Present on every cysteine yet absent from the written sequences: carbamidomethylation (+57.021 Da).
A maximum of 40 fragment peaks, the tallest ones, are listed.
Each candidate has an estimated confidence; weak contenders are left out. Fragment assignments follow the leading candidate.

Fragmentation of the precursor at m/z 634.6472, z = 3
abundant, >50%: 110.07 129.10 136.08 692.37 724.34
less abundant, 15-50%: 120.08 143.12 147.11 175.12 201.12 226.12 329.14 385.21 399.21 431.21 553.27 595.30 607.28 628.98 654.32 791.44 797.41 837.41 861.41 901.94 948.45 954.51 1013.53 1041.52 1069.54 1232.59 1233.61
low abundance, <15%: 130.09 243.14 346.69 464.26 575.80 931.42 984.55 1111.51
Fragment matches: {"110.07": "imm. H", "120.08": "imm. F", "175.12": "y1", "201.12": "a2", "399.21": "b6²⁺", "431.21": "y7²⁺", "464.26": "y4", "553.27": "y9²⁺", "595.30": "y5", "628.98": "prec-NH3³⁺", "654.32": "b10²⁺", "724.34": "y6", "797.41": "b6", "837.41": "y13²⁺", "861.41": "y7", "1013.53": "a8", "1041.52": "b8"}
Best hit: DLHRQFPFHEMFAAR
Est. probability: 99%
PTMs: none
Calculated mass: 1900.9155 Da
Mass error: +2.2 ppm
Matched intensity: 45%
Bond coverage: 7 of 14

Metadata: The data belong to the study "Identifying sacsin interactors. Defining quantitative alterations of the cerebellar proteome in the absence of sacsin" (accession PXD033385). Species listed for the study: Homo sapiens and Mus musculus. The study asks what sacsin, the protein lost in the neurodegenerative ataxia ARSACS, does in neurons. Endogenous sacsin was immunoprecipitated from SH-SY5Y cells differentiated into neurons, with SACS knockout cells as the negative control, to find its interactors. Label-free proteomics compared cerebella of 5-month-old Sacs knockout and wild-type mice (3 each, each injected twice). Recorded for this sample: strain: C57BL/6; material: cerebellum; genotype: wild type; extract: whole tissue lysate (8 M urea); method: Orbitrap Exploris 480. Proteins were cut into peptides with trypsin. The technique used to fragment the peptides was HCD.